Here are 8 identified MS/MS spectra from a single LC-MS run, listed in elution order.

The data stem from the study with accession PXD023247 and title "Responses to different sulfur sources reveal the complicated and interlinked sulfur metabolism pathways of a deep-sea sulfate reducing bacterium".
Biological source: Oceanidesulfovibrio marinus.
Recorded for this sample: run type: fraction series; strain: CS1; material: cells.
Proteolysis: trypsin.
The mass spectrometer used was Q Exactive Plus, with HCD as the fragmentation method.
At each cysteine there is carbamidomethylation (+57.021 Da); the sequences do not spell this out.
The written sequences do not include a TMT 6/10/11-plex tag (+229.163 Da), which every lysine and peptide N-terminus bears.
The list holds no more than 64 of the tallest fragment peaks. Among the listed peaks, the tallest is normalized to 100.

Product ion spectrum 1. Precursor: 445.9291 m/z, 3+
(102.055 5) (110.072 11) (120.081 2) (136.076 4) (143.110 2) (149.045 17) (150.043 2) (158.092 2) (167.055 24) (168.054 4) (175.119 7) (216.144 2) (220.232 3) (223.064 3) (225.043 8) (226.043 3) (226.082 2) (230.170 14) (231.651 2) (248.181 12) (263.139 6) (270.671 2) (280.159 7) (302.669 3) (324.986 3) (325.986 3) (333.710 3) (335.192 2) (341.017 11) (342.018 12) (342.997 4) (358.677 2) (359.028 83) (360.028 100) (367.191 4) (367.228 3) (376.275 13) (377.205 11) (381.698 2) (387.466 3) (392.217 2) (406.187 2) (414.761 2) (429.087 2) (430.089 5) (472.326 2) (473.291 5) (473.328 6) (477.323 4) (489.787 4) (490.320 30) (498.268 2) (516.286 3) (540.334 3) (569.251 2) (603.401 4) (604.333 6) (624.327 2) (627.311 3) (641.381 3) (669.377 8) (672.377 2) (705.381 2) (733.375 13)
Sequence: M[+15.9949]LNELNK
Estimated probability: 99%
Calculated mass: 1334.7634 Da
Measured neutral mass: 1334.765 Da
Order not shown by the fragments: L2-N3
Annotated peaks: 376.275 = y1, 490.320 = y2, 603.401 = y3, 377.205 = b1, 604.333 = b3, 733.375 = b4, 473.291 = y2-NH3, 540.334 = b3-CH4SO, 669.377 = b4-CH4SO, 705.381 = a4, 102.055 = imm. E, 230.170 = intact tag

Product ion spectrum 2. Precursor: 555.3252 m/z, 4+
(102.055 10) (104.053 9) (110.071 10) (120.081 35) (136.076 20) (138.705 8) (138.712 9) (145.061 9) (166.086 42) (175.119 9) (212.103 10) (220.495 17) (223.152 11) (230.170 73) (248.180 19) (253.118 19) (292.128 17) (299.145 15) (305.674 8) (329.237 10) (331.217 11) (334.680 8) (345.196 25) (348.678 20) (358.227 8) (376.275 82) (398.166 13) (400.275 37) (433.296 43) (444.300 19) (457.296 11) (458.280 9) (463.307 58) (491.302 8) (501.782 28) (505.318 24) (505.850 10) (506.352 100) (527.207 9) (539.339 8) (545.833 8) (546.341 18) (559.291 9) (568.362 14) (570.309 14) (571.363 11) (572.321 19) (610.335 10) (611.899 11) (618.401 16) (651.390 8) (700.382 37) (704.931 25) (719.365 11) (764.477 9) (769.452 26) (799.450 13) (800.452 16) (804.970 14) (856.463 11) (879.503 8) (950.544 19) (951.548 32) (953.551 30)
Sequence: TIPLKPNADEAM[+15.9949]SK
Estimated probability: 99%
Calculated mass: 2217.2647 Da
Protein match: Acetyl-coenzyme A synthetase (acs, A0ABX6NI47)
Measured neutral mass: 2217.272 Da
Order not shown by the fragments: P3-K5, P6-N7, A8-D9
Annotated peaks: 376.275 = y1, 463.307 = y2, 305.674 = y3(2+), 331.217 = b1, 444.300 = b2, 506.352 = b5(2+), 611.899 = b7(2+), 704.931 = b9(2+), 769.452 = b10(2+), 804.970 = b11(2+), 223.152 = y2-H2O(2+), 546.341 = y3-CH4SO, 398.166 = int. PNAD, 527.207 = int. PNADE, 102.055 = imm. E, 104.053 = imm. M, 230.170 = intact tag

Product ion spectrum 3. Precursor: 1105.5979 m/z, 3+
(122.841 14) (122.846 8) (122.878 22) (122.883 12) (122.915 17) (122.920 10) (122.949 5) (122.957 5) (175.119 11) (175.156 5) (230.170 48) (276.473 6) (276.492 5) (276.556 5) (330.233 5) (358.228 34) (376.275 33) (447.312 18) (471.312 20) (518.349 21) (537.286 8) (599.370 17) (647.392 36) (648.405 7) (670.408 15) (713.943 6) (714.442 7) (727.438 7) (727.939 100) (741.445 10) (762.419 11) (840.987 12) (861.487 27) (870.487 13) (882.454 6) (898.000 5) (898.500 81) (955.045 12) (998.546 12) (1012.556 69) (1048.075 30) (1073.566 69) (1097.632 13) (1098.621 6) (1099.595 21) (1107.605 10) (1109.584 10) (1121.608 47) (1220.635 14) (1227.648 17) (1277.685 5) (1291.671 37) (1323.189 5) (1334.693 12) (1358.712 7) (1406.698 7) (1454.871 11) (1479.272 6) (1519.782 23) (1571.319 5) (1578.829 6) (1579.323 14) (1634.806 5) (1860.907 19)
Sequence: QLQAAEQVKPEDLDAFPDVDEAAK
Estimated probability: 99%
Calculated mass: 3313.7650 Da
Protein match: Chaperone protein HtpG (htpG, A0ABX6NKX9)
Measured neutral mass: 3313.772 Da
Order not shown by the fragments: P10-E11, P17-D18
Annotated peaks: 376.275 = y1, 447.312 = y2, 518.349 = y3, 647.392 = y4, 762.419 = y5, 861.487 = y6, 1073.566 = y8, 537.286 = y8(2+), 1220.635 = y9, 1291.671 = y10, 1406.698 = y11, 1519.782 = y12, 1634.806 = y13, 1860.907 = y15, 1109.584 = y16(2+), 1323.189 = y20(2+), 1358.712 = y21(2+), 1479.272 = y23(2+), 358.228 = b1, 471.312 = b2, 599.370 = b3, 670.408 = b4, 741.445 = b5, 870.487 = b6, 998.546 = b7, 1454.871 = b9, 727.939 = b9(2+), 840.987 = b11(2+), 898.500 = b12(2+), 955.045 = b13(2+), 1012.556 = b14(2+), 1048.075 = b15(2+), 1121.608 = b16(2+), 1227.648 = b18(2+), 1334.693 = b20(2+), 330.233 = a1, 1099.595 = parent-H2O(3+), 230.170 = intact tag

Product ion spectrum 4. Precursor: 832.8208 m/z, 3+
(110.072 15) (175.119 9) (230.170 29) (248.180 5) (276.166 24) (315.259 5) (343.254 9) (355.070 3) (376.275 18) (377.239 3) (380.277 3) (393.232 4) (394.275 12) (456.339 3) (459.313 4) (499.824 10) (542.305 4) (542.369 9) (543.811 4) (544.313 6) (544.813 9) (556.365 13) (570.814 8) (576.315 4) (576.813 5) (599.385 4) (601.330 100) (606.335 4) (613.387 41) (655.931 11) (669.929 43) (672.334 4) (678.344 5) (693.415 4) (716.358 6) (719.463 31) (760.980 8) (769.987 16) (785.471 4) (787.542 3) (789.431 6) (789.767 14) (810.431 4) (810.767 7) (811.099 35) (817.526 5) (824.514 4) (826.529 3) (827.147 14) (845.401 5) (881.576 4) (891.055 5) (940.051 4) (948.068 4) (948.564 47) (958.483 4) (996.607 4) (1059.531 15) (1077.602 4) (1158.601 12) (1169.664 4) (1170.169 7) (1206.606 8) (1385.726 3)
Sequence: ISKPNINIVTLEDPVETR
Estimated probability: 99%
Calculated mass: 2495.4365 Da
Measured neutral mass: 2495.441 Da
Order not shown by the fragments: S2-K3, P4-N5, P14-E16
Annotated peaks: 175.119 = y1, 276.166 = y2, 601.330 = y5, 716.358 = y6, 845.401 = y7, 958.483 = y8, 1059.531 = y9, 1158.601 = y10, 1385.726 = y12, 1077.602 = y17(2+), 343.254 = b1, 787.542 = b3, 394.275 = b3(2+), 499.824 = b5(2+), 556.365 = b6(2+), 613.387 = b7(2+), 669.929 = b8(2+), 719.463 = b9(2+), 769.987 = b10(2+), 826.529 = b11(2+), 891.055 = b12(2+), 948.564 = b13(2+), 760.980 = b10-H2O(2+), 817.526 = b11-H2O(2+), 940.051 = b13-NH3(2+), 315.259 = a1, 827.147 = parent-NH3(3+), 230.170 = intact tag

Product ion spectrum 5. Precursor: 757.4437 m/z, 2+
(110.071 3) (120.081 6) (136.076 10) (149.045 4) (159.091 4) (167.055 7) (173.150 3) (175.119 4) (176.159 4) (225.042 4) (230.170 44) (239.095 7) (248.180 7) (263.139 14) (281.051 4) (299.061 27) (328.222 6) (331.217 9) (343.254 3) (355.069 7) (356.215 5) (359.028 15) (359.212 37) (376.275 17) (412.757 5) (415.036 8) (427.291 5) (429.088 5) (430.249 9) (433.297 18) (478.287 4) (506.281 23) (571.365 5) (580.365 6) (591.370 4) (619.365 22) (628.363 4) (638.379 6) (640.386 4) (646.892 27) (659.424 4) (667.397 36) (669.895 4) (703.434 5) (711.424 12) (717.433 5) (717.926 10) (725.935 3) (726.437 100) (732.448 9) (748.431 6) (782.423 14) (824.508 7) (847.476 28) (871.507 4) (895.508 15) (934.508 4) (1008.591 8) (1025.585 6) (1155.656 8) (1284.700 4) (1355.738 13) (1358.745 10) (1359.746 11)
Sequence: EFILDSFGK
Estimated probability: 90%
Calculated mass: 1512.8594 Da
Protein match: DNA topoisomerase 1 (topA, A0ABX6NIU0)
Measured neutral mass: 1512.873 Da
Order not shown by the fragments: none
Annotated peaks: 376.275 = y1, 433.297 = y2, 580.365 = y3, 667.397 = y4, 782.423 = y5, 895.508 = y6, 1008.591 = y7, 1155.656 = y8, 359.212 = b1, 506.281 = b2, 619.365 = b3, 732.448 = b4, 847.476 = b5, 934.508 = b6, 331.217 = a1, 478.287 = a2, 591.370 = a3, 748.431 = parent-H2O(2+), 120.081 = imm. F, 230.170 = intact tag

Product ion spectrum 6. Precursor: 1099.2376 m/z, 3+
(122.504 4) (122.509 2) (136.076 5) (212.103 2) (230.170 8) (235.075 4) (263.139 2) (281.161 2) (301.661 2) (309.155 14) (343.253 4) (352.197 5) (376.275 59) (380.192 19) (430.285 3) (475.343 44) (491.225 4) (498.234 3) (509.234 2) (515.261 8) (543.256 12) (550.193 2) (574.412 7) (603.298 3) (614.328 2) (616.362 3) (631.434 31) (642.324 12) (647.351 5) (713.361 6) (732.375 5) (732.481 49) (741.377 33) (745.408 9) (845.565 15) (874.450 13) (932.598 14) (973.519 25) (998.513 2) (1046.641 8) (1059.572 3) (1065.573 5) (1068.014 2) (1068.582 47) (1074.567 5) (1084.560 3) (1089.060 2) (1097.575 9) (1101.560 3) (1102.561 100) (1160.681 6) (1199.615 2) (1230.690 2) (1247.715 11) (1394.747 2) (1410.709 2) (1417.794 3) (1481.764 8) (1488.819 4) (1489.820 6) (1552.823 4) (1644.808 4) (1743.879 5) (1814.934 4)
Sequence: ISWEEVEPPNAYVASM[+15.9949]SNNSITGVVK
Estimated probability: 99%
Calculated mass: 3294.6848 Da
Measured neutral mass: 3294.691 Da
Order not shown by the fragments: P9-N10, A11-Y12, A14-S15
Annotated peaks: 376.275 = y1, 475.343 = y2, 574.412 = y3, 631.434 = y4, 732.481 = y5, 845.565 = y6, 932.598 = y7, 1046.641 = y8, 1160.681 = y9, 1247.715 = y10, 1394.747 = y11, 1552.823 = y13, 1097.575 = y19(2+), 343.253 = b1, 430.285 = b2, 616.362 = b3, 745.408 = b4, 874.450 = b5, 973.519 = b6, 1102.561 = b7, 1199.615 = b8, 1410.709 = b10, 1644.808 = b12, 1743.879 = b13, 1230.690 = y10-NH3, 1488.819 = y13-CH4SO, 1065.573 = y19-CH4SO(2+), 1089.060 = y19-NH3(2+), 1084.560 = b7-H2O, 1074.567 = a7, 212.103 = int. PN, 235.075 = int. SM[+15.9949], 263.139 = int. YV, 309.155 = int. PPN, 380.192 = int. PPNA, 543.256 = int. PPNAY, 642.324 = int. PPNAYV, 136.076 = imm. Y, 230.170 = intact tag, 1489.820 = y13-CH4SO 13C

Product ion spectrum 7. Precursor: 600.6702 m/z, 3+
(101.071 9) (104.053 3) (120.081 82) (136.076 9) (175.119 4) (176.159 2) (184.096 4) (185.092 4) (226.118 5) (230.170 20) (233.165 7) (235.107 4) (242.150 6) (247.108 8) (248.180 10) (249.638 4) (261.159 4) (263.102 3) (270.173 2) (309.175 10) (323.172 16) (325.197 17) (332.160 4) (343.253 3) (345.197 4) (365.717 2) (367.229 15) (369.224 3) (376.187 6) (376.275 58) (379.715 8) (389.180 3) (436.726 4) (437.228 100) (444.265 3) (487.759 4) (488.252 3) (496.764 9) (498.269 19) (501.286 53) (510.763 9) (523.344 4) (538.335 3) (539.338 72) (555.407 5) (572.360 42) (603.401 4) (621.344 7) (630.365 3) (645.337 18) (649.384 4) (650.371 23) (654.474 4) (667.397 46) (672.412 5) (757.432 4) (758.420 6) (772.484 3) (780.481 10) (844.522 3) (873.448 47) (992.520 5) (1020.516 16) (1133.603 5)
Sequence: HMFLDFLQYK
Estimated probability: 99%
Calculated mass: 1798.9846 Da
Protein match: DNA gyrase subunit B (gyrB, A0A6P1ZNB8)
Measured neutral mass: 1798.989 Da
Order not shown by the fragments: none
Annotated peaks: 376.275 = y1, 539.338 = y2, 270.173 = y2(2+), 667.397 = y3, 780.481 = y4, 367.229 = b1, 498.269 = b2, 249.638 = b2(2+), 645.337 = b3, 323.172 = b3(2+), 758.420 = b4, 379.715 = b4(2+), 873.448 = b5, 437.228 = b5(2+), 1020.516 = b6, 510.763 = b6(2+), 1133.603 = b7, 649.384 = y3-H2O, 650.371 = y3-NH3, 992.520 = a6, 233.165 = int. FL-CO, 235.107 = int. DF-CO, 242.150 = int. LQ, 261.159 = int. FL, 263.102 = int. DF, 376.187 = int. FLD, 101.071 = imm. Q, 104.053 = imm. M, 120.081 = imm. F, 136.076 = imm. Y, 230.170 = intact tag

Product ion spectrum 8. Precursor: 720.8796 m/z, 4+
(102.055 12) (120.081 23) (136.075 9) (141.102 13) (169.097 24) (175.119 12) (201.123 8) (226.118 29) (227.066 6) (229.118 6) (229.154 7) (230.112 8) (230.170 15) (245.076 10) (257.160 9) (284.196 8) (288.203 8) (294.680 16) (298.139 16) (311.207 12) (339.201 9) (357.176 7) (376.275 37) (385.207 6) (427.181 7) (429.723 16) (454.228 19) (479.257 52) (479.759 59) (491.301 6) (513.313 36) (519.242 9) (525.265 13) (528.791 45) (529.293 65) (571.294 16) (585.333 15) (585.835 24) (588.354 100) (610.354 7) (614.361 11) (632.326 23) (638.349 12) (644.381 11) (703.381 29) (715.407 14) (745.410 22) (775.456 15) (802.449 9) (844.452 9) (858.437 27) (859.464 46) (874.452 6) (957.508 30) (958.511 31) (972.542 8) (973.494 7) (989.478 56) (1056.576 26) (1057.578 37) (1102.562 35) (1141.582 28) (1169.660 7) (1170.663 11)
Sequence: CELLEDLPAGIDALPAEETTPGLAR
Estimated probability: 99%
Calculated mass: 2879.4789 Da
Protein match: Uncharacterized protein (DQK91_13835, A0A6P1ZE94)
Measured neutral mass: 2879.489 Da
Order not shown by the fragments: C1-E2, P8-L14, P15-A16, P21-A24
Annotated peaks: 175.119 = y1, 513.313 = y5, 257.160 = y5(2+), 614.361 = y6, 715.407 = y7, 844.452 = y8, 973.494 = y9, 1141.582 = y11, 571.294 = y11(2+), 519.242 = b2, 632.326 = b3, 745.410 = b4, 874.452 = b5, 989.478 = b6, 1102.562 = b7, 226.118 = int. PAG, 298.139 = int. PAE, 339.201 = int. LPAG, 357.176 = int. AGID, 427.181 = int. PAEE, 454.228 = int. PAGID, 525.265 = int. PAGIDA, 102.055 = imm. E, 230.170 = intact tag